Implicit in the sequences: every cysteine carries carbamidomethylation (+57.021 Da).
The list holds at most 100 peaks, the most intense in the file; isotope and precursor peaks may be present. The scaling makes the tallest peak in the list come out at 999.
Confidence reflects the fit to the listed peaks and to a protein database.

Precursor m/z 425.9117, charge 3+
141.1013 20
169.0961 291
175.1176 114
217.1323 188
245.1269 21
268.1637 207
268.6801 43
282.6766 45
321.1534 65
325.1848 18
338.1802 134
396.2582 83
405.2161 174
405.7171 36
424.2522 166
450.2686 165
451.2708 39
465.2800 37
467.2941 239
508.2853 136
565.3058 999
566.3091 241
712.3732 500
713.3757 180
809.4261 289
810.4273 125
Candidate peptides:
1. AKPAVPFGGIYR, probability 99%
Formula: C61H94N16O14
Calculated mass: 1274.7135 Da
Backbone bonds with an ion: 6 of 11
Neutral mass: 1274.713 Da
Order taken from the database: A1-V5, G9-I10
Peaks accounted for: 141.1013 PA-CO internal; 169.0961 PA internal; 175.1176 y1; 217.1323 PF-CO internal; 245.1269 PF internal; 268.1637 PAV internal; 282.6766 b6++; 321.1534 y2-NH3; 338.1802 y2; 396.2582 KPAV internal; 405.2161 y7++; 405.7171 y7++ iso1; 450.2686 b5-NH3; 451.2708 b5-NH3 iso1; 467.2941 b5; 508.2853 y4; 565.3058 y5; 566.3091 y5 iso1; 712.3732 y6; 713.3757 y6 iso1; 809.4261 y7; 810.4273 y7 iso1

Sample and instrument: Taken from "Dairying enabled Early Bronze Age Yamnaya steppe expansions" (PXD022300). Recorded for this sample: organism: Homo sapiens; material: dental calculus (ancient). For digestion, trypsin was used. MS/MS acquired on Q Exactive HF.